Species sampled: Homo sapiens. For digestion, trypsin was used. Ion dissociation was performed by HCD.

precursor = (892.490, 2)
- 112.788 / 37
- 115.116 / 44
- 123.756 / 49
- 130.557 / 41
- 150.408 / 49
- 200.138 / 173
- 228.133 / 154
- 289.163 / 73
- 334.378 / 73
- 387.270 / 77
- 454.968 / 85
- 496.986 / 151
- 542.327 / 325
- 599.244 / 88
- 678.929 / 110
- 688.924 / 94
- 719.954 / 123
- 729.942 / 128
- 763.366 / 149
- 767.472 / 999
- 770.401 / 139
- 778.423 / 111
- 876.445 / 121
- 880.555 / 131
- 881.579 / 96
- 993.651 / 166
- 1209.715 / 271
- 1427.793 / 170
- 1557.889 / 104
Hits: {"NIQSMSELIPKPLNAK picked at isotope +1": 0.90}
Modifications: none
Formula: C78H135N21O24S
Monoisotopic mass: 1781.9710 Da
Explained intensity: 58%
Cleavages seen: 7 of 15
From protein: SLIT and NTRK-like protein 4 (SLITRK4, Q8IW52)
Measured neutral mass: 1782.965 Da (M+1 peak)
Stretches of unproven order: N1-I2, S4-M5, S6-E7, P10-K11, P12-K16
Annotated peaks:
200.138 a2
228.133 b2
542.327 y5
767.472 y7
778.423 y14(2+)
880.555 y8
993.651 y9
1209.715 y11
1427.793 y13